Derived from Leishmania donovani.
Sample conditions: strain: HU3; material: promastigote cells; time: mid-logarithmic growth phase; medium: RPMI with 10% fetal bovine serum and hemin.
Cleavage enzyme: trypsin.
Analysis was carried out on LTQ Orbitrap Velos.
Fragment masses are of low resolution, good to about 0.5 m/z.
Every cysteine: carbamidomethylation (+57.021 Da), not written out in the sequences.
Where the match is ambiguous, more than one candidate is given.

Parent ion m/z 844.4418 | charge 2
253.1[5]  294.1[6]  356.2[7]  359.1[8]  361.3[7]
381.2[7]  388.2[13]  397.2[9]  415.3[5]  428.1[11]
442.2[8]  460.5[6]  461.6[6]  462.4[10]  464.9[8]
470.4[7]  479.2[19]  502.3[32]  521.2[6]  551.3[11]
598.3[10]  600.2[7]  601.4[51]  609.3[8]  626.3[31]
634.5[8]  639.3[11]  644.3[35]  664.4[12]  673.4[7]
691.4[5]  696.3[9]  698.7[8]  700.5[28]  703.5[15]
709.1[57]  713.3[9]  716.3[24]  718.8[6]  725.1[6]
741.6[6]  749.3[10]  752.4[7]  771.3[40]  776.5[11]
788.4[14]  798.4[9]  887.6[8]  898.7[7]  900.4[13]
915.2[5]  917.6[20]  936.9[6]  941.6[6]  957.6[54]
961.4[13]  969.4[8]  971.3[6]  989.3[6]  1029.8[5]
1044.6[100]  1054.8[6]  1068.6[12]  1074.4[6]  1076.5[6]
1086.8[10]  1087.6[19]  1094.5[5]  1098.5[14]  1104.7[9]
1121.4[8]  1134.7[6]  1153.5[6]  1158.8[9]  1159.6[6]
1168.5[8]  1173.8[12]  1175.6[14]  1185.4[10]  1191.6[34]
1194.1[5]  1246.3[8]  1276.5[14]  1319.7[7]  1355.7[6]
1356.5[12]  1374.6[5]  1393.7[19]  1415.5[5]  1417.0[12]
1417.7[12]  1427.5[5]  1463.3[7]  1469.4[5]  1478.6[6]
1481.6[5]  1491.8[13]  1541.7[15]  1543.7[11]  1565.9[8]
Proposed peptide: EAAPQFSGQ[Deamidated]AVVNGAIK
Certainty: 98%
Other contenders: none
Cleavages seen: 12 of 16 | Order not fixed by the main ion series: E1-A3, G14-I16
Assignments:
| m/z | ion |
|---|---|
| 388.2 | y4+ |
| 479.2 | b5-H2O+ |
| 502.3 | y5+ |
| 601.4 | y6+ |
| 626.3 | b6-H2O+ |
| 644.3 | b6+ |
| 700.5 | y7+ |
| 703.5 | a7+ |
| 709.1 | y14++ |
| 713.3 | b7-H2O+ |
| 771.3 | y8+ |
| 788.4 | b8+ |
| 900.4 | b9-NH3+ or y9+ |
| 917.6 | b9+ |
| 957.6 | y10+ |
| 971.3 | b10-NH3+ |
| 1044.6 | y11+ |
| 1087.6 | b11+ |
| 1168.5 | b12-H2O+ |
| 1191.6 | y12+ |
| 1319.7 | y13+ |
| 1417.0 | y14+ |
| 1541.7 | b16+ |